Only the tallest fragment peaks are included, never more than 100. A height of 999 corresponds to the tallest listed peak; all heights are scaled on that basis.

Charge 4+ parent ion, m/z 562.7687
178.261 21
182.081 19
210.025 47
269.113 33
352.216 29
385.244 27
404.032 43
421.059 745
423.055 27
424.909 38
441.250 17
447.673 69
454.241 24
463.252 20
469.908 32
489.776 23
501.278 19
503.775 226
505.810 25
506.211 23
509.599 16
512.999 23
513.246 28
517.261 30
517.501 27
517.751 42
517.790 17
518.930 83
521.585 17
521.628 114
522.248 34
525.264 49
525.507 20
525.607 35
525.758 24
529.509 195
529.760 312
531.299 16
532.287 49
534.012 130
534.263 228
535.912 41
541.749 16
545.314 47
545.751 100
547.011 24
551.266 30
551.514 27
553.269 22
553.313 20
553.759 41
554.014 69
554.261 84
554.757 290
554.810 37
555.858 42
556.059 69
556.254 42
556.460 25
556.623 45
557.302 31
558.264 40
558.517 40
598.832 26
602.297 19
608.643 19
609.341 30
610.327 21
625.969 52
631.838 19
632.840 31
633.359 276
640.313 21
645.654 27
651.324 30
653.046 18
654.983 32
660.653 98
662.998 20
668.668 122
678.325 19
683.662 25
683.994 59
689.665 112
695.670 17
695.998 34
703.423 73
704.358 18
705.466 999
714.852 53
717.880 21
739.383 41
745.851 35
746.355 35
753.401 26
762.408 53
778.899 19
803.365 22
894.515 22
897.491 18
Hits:
#1 DEKAAKDKERYQKEMESY (confidence 90%)
PTMs: none; Elemental formula: C95H150N26O35S; Error: -0.9 ppm; Bond coverage: 8 of 17; From protein: Uncharacterized protein (CHLRE_06g261450v5, A8HXE1); Protein positions: 111-128; Observed mass: 2247.046 Da; Residues whose order the peaks leave open: A5-K6, K8-E16
Peak identities: y1 182.08, y2 269.11, y11++ 745.85, y12++ 803.37, y12+++ 535.91, y14+++ 602.30, y15+++ 625.97, y16+++ 668.67, y17++++ 534.01, b16+++ 660.65, b17+++ 689.67, parent-H2O++++ 558.26, parent-NH3++++ 558.52, y17++++ isotope 534.26, y11++ isotope 746.36

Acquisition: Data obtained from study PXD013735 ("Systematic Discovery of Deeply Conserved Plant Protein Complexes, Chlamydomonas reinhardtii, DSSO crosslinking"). The sample comes from Chlamydomonas reinhardtii. Co-fractionation and crosslinking mass spectrometry to discover conserved protein complexes in Chlamydomonas reinhardtii. A native cell extract was separated by size exclusion chromatography. Each fraction was crosslinked with DSSO and digested with trypsin or chymotrypsin, and each digest was run twice. Recorded for this sample: run type: fraction series; strain: UTEX 90; material: whole-cell native extract; treatment: DSSO crosslinking (0.5 mM, 1 hour); extract: size exclusion chromatography fraction of native extract; fraction: SEC fraction 15. The digestion used chymotrypsin. Mass spectrometer: Orbitrap Fusion Lumos. Fragmentation method: CID.